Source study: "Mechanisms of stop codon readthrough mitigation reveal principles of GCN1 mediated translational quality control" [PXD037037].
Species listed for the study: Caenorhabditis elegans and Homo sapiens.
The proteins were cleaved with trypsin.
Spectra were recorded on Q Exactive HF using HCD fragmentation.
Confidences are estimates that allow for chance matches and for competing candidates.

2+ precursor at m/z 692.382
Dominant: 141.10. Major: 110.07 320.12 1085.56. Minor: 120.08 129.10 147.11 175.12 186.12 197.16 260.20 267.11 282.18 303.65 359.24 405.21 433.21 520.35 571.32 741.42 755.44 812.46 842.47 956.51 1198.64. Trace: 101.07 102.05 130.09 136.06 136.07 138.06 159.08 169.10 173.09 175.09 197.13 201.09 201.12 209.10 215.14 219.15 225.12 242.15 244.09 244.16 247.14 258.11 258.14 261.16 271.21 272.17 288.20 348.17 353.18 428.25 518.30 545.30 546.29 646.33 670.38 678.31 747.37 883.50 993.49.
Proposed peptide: K[+57.0215]LENSPLGEALR - 0.75 or [+57.0215]-KLENSPLGEALR - 0.15
Source protein: OCIA domain-containing protein 1 (OCIAD1, Q9NX40) | Location: 104-115
Peak annotations, assuming the first: y(1) +R at 175.12, y(2) +L at 288.20, y(3) +A at 359.24, y(5) +GE at 545.30, y(7) +PL at 755.44, y(8) +S at 842.47, y(9) +N at 956.51, y(10) +E at 1085.56, y(11) +L at 1198.64, b(3) +K[+57.0215]LE at 428.25, b(2)-NH3 at 282.18, a(2) at 271.21, internal-GEA at 258.11, imm E at 102.05